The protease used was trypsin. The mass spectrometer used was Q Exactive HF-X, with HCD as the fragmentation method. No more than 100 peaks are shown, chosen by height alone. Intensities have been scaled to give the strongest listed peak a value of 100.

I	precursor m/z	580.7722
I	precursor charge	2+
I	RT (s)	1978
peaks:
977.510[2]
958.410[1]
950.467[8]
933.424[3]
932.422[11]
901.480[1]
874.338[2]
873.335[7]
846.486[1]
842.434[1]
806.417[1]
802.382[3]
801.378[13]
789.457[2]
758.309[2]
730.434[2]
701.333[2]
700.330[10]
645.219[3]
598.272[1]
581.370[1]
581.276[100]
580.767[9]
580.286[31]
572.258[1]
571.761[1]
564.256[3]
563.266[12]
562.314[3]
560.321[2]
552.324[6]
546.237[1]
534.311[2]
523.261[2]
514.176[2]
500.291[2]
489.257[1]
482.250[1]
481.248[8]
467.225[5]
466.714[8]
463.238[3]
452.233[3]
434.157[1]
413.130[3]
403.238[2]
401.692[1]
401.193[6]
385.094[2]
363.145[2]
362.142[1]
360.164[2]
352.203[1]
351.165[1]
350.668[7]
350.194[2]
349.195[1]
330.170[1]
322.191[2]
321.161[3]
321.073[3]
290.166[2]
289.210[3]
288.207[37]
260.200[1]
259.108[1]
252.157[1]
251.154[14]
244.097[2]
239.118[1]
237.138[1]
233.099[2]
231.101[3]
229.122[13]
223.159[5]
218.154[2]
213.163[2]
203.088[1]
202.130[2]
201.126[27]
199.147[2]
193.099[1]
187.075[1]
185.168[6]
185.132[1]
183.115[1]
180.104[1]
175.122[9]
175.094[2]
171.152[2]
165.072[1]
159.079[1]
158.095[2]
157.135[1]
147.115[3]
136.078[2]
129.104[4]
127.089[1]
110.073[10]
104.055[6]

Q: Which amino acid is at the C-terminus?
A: It is arginine (R).

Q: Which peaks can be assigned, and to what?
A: 175.12 [y(1)], 288.21 [y(2)], 403.24 [y(3)], 563.27 [y(4)], 700.33 [y(5)], 350.67 [y(5)^2], 801.38 [y(6)], 401.19 [y(6)^2], 932.42 [y(7)], 466.71 [y(7)^2], 523.26 [y(8)^2], 229.12 [b(2)], 360.16 [b(3)], 598.27 [b(5)], 758.31 [b(6)], 873.34 [b(7)], 158.10 [y(1)-NH3], 546.24 [y(4)-NH3], 201.13 [a(2)], 571.76 [parent-H2O^2], 572.26 [parent-NH3^2], 580.77 [parent^2], 233.10 [internal MT], 239.12 [internal TH], 413.13 [internal HC(cam)D], 514.18 [internal THC(cam)D], 104.06 [M immonium], 110.07 [H immonium], 202.13 [a(2) M+1], 289.21 [y(2) M+1], 401.69 [y(6)^2 M+1], 701.33 [y(5) M+1], 802.38 [y(6) M+1], 874.34 [b(7) M+1], 933.42 [y(7) M+1]

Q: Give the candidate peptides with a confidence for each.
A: DIMTHC(cam)DIR
Estimated confidence: 99%
Lower-ranked matches: n/a

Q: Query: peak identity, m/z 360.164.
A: Peak at m/z 360.164, assigned b(3): the first 3 residues (DIM), charge 1+.